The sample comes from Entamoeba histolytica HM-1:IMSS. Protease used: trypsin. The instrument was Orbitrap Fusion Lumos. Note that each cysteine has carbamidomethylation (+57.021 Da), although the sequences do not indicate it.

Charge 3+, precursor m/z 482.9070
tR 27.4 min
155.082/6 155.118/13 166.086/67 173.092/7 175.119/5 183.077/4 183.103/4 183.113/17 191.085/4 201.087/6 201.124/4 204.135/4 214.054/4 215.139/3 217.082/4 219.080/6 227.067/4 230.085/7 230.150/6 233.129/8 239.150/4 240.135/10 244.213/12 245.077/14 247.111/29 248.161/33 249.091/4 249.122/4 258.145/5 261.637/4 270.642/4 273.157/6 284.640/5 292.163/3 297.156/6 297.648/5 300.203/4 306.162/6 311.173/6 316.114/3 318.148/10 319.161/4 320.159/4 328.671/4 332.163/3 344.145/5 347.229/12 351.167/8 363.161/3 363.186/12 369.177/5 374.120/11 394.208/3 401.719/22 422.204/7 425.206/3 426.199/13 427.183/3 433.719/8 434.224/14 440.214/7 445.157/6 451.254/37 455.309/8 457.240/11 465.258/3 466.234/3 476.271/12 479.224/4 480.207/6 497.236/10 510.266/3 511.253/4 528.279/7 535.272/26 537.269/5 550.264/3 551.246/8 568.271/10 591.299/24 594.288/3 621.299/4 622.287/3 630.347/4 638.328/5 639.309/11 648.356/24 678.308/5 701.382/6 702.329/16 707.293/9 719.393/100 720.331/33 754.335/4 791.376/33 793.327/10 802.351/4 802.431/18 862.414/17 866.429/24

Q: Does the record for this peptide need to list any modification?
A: No, nothing to report.

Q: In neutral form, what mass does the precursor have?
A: Evaluating 3 × (m/z − 1.00728) gives 1445.699 Da.

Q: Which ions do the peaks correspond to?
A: 230.150 [y2-H2O], 239.150 [b2-H2O], 240.135 [b2-NH3], 248.161 [y2], 284.640 [b5-NH3 2+], 316.114 [internal-AED], 320.159 [b6-NH3 2+], 328.671 [b6 2+], 344.145 [internal-DEV], 347.229 [y3], 369.177 [b3-NH3], 374.120 [internal-EDE], 440.214 [b4-NH3], 445.157 [internal-AEDE], 457.240 [b4], 476.271 [y4], 568.271 [b5-NH3], 591.299 [y5], 638.328 [b6-H2O], 639.309 [b6-NH3], 702.329 [y6-H2O], 791.376 [y7], 862.414 [y8]

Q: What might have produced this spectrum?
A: QKEAQAAEDEVTK
Estimated probability: 0.99
Close rivals: none close
Probable second peptide in the scan: VM(ox)ALTASEK (2+), giving 247.111 [b2], 318.148 [b3], 363.186 [y3], 434.224 [y4], 535.272 [y5], 648.356 [y6], 719.393 [y7], 866.429 [y8]